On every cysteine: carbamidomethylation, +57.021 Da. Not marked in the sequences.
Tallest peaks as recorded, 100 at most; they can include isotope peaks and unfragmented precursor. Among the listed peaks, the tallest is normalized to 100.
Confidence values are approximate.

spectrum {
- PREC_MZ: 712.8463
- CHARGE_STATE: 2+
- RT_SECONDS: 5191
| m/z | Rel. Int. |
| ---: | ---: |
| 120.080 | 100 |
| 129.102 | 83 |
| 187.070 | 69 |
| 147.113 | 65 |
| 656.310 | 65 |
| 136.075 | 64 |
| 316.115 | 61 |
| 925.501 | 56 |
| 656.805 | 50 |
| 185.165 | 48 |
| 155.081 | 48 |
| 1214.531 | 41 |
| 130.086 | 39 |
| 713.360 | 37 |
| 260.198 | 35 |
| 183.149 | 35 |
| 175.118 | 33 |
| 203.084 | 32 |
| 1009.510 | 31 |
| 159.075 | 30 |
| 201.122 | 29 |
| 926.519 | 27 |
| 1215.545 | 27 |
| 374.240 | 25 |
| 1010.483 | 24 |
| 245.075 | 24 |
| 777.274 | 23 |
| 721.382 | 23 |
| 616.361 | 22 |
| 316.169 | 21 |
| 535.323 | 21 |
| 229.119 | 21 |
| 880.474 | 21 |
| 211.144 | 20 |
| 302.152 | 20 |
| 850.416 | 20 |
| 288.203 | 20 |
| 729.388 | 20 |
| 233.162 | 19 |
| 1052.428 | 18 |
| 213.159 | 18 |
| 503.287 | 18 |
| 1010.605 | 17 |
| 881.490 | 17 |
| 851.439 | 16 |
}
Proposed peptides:
- IPGFCEGEFQIK (prob. 99%)
Modifications: only the fixed ones | Error: -1.8 ppm | Explained intensity: 42% | Cleavages seen: 7 of 11 | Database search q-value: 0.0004 | From protein: Serine incorporator 3 (Serinc3, Q5U2V2) | Position in protein: 68-79 | Precursor neutral mass: 1423.678 Da
Peak annotations: 120.08 = imm. F | 129.10 = y1-H2O | 130.09 = y1-NH3 | 147.11 = y1 | 183.15 = a2 | 211.14 = b2 | 260.20 = y2 | 302.15 = int. PGF | 316.12 = int. EGE | 535.32 = y4 | 656.31 = y11^2+ | 721.38 = y6 | 850.42 = y7 | 1214.53 = y10 | 1215.55 = y10 isotope

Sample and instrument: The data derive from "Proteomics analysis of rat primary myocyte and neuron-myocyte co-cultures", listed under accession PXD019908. Material from Rattus norvegicus was analysed. The proteins had been digested by trypsin. Spectrometer: Q Exactive.